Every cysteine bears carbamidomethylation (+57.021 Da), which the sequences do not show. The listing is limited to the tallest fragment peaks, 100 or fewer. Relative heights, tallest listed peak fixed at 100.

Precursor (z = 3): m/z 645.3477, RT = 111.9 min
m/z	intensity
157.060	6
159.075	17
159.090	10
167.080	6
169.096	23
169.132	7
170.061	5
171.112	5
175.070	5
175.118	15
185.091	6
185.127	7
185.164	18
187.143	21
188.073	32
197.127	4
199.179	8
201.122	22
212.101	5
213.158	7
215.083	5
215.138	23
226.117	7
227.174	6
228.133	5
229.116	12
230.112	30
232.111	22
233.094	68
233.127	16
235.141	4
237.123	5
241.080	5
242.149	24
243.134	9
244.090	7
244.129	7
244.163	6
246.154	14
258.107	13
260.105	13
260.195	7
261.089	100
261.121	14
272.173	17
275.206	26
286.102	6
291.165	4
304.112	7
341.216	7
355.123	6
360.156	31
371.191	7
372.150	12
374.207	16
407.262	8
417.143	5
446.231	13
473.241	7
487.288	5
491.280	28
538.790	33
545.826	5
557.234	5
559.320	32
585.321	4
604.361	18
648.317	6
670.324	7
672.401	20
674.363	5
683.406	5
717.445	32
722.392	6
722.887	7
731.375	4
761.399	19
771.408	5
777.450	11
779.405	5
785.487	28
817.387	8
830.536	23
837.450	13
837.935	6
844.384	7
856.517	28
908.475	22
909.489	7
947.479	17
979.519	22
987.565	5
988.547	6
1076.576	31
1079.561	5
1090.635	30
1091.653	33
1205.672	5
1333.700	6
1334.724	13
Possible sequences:
1. MEVLQENPYILITDKK (confidence 0.99)
Mods: none
Intensity explained: 31%
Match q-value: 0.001
Measured neutral mass: 1933.021 Da
Order not shown by the fragments: M1-E2, Q5-N7, P8-Y9, T13-D14
Peak assignments:
* 275.206 = y2
* 491.280 = y4
* 604.361 = y5
* 717.445 = y6
* 830.536 = y7
* 1090.635 = y9
* 545.826 = y9^2+
* 261.089 = b2
* 360.156 = b3
* 473.241 = b4
* 844.384 = b7
* 722.392 = y12-18^2+
* 722.887 = y12-17^2+
* 233.094 = a2
* 341.216 = internal-VLQ
* 371.191 = internal-LQE
* 372.150 = internal-QEN
* 374.207 = internal-PYI
* 487.288 = internal-PYIL

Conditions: The protease here was trypsin. Spectra were acquired on Q Exactive.